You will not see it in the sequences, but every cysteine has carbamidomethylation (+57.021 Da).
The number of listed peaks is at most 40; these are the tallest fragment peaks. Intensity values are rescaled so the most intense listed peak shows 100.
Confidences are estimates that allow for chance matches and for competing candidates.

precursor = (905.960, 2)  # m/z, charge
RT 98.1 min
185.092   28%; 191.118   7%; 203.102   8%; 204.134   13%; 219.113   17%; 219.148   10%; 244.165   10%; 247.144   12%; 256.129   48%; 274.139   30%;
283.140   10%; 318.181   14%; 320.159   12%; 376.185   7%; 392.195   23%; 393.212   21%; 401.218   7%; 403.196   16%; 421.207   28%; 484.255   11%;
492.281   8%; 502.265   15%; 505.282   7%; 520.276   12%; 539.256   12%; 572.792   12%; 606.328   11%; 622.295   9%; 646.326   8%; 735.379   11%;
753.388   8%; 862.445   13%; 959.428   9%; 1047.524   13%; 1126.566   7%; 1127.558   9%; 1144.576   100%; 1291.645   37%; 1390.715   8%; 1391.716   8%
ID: TTAFVFPGQGAQTIGMGK (secure, 99%)
Formula: C81H127N21O24S | Matched intensity: 90% | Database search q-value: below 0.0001 | Protein match: Malonyl CoA-acyl carrier protein transacylase (fabD, Q5LR55) | Precursor neutral mass: 1809.905 Da | Order not fixed by the main ion series: G8-Q9, G10-Q12, G15-M16, G17-K18
Ions assigned:
204.134,y2
392.195,y4
505.282,y5
606.328,y6
862.445,y9
1047.524,y11
1144.576,y12
572.792,y12++
1291.645,y13
646.326,y13++
1390.715,y14
203.102,b2
274.139,b3
421.207,b4
520.276,b5
1126.566,y12-H2O
1127.558,y12-NH3
185.092,b2-H2O
256.129,b3-H2O
403.196,b4-H2O
502.265,b5-H2O
393.212,a4
492.281,a5
191.118,int AF-CO
219.113,int AF
219.148,int FV-CO
247.144,int FV
283.140,int PGQ
318.181,int AFV
320.159,int TAF
401.218,int VFPG
539.256,int PGQGAQ
1391.716,y14 isotope

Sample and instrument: The study's record names Alteromonas macleodii and Ruegeria pomeroyi DSS-3. Experimental condition: strain: DSS-3; material: cells; medium: glucose + acetate. Protease for the digest: trypsin. Mass spectrometer used: Orbitrap Fusion.